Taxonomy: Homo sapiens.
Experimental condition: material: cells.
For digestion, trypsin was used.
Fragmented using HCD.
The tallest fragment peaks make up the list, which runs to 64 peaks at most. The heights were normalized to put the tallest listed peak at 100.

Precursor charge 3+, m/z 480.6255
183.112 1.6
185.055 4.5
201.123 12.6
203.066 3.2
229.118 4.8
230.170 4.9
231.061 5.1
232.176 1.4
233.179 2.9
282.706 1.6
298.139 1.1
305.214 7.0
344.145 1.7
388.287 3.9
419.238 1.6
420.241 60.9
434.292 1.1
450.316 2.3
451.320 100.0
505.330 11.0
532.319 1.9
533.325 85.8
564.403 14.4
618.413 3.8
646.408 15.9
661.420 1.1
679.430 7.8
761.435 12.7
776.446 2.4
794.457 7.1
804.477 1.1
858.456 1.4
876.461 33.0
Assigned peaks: 451.32 y1+, 564.40 y2+, 282.71 y2++, 679.43 y3+, 794.46 y4+, 420.24 b1+, 533.33 b2+, 646.41 b3+, 761.44 b4+, 876.46 b5+, 434.29 y1-NH3+, 661.42 y3-H2O+, 776.45 y4-H2O+, 858.46 b5-H2O+, 505.33 a2+, 618.41 a3+, 201.12 internal LD-CO, 203.07 internal DD-CO, 229.12 internal LD, 231.06 internal DD, 344.15 internal LDD, 305.21 whole tag
Candidate: [+304.2071]-DLLDDLK[+304.2071]
Chance of being right: 60%
Also possible: [+304.2071]-DLIDDLK[+304.2071] (35%)
I/L variants: identical fragment masses.
Neutral mass: 1438.855 Da